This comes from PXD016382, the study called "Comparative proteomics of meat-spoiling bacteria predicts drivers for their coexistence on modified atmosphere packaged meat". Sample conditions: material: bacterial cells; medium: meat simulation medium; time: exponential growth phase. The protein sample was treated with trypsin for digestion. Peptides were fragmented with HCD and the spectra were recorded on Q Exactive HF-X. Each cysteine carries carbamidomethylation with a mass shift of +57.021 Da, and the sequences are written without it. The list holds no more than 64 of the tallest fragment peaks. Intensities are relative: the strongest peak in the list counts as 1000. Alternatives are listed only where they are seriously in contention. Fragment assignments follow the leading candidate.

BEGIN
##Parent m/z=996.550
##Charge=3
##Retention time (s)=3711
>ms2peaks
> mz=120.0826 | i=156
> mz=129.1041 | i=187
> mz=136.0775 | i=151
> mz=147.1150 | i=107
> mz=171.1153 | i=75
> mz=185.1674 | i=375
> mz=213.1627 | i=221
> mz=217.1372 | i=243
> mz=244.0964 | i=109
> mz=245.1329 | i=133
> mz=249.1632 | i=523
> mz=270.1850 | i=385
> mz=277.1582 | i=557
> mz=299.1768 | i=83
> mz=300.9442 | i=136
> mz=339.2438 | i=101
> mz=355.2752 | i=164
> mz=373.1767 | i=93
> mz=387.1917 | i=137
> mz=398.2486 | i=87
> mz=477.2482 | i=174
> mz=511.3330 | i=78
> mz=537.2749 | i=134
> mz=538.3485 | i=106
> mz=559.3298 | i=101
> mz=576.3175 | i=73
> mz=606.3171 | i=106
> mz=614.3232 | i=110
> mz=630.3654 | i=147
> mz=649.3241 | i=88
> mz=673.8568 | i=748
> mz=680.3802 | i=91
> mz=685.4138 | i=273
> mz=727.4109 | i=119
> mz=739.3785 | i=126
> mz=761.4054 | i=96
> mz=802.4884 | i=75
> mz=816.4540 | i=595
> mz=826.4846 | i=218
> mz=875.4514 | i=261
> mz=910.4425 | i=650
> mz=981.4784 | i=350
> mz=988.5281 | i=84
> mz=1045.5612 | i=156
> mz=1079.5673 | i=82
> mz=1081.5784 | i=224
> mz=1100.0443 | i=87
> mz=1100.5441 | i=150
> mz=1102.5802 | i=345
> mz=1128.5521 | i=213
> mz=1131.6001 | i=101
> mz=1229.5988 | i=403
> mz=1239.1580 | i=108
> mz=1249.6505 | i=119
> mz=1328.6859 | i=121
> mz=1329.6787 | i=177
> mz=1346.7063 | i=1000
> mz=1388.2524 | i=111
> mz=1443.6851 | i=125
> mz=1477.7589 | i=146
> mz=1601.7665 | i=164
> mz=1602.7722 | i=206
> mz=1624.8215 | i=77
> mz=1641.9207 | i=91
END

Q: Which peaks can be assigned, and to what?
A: 147.1150 y1; 559.3298 y5; 630.3654 y6; 761.4054 y7; 875.4514 y8; 988.5281 y9; 1045.5612 y10; 1102.5802 y11; 1249.6505 y12; 1346.7063 y13; 673.8568 y13^2; 1477.7589 y14; 739.3785 y14^2; 1624.8215 y15; 1081.5784 y20^2; 1239.1580 y23^2; 1388.2524 y26^2; 213.1627 b2; 270.1850 b3; 511.3330 b5; 727.4109 b7; 826.4846 b8; 1641.9207 b15; 129.1041 y1-18; 1329.6787 y13-17; 185.1674 a2; 171.1153 internal GL; 217.1372 internal PF-28; 245.1329 internal PF; 299.1768 internal GLQ; 339.2438 internal PLK; 398.2486 internal VGLQ; 685.4138 internal PLKQAF; 120.0826 F immonium

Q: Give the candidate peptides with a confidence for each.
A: IVGLQTDVPLKQAFMPFGGINMANNALK
Probability: 99%
Further peaks fit a co-eluting peptide: YIIGTDVTFAPFEFQDK (2+), giving 277.1582 b2; 537.2749 y4; 910.4425 y7; 981.4784 y8; 1128.5521 y9; 1229.5988 y10; 1601.7665 y14